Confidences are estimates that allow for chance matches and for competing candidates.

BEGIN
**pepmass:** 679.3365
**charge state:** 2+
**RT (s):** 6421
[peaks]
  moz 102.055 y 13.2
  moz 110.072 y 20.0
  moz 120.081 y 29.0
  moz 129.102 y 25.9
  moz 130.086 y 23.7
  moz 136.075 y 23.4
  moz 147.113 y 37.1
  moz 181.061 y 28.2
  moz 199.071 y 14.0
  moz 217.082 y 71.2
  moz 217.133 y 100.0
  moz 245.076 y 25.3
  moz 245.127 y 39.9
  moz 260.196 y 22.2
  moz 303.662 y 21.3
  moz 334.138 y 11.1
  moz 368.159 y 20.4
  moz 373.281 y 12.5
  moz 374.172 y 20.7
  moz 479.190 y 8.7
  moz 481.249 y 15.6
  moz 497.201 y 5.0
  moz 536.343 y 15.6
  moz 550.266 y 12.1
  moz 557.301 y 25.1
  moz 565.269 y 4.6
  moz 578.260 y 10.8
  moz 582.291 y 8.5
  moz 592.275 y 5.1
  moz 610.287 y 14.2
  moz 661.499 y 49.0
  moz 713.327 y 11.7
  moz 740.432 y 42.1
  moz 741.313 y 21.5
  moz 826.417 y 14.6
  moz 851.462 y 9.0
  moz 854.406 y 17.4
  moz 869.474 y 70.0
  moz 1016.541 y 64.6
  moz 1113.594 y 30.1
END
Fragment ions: 147.113: y1 +K; 260.196: y2 +I; 373.281: y3 +L; 536.343: y4 +Y; 740.432: y6 +GF; 869.474: y7 +E; 1016.541: y8 +F; 1113.594: y9 +P; 557.301: y9 2+; 245.076: b2 +DE; 129.102: y1-H2O; 130.086: y1-NH3; 851.462: y7-H2O; 217.082: a2; 217.133: internal-PF-CO; 245.127: internal-PF; 334.138: internal-FEG; 368.159: internal-GFY; 374.172: internal-EPF; 497.201: internal-EGFY; 578.260: internal-PFEGF; 102.055: imm. E; 120.081: imm. F; 136.075: imm. Y
Candidate: DEPFEGFYLIK, probability 0.99
Mods: none; Monoisotopic mass: 1356.6602 Da; Cleavages seen: 8 of 10; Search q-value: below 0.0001; Species: Streptococcus mutans; Order taken from the database: D1-E2, G6-F7

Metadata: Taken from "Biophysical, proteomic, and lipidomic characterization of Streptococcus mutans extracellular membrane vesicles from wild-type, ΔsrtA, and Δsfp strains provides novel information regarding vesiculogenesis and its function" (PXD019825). Species sampled: Streptococcus mutans serotype C. Streptococcus mutans wild type and deletion mutants of sortase A and the 4'-phosphopantetheinyl transferase Sfp were compared. These runs are the proteomes of cytoplasmic membrane preparations from each strain. The design tests how the gene deletions change the membrane proteome. The enzyme used for digestion was trypsin. Spectra were acquired on Q Exactive HF.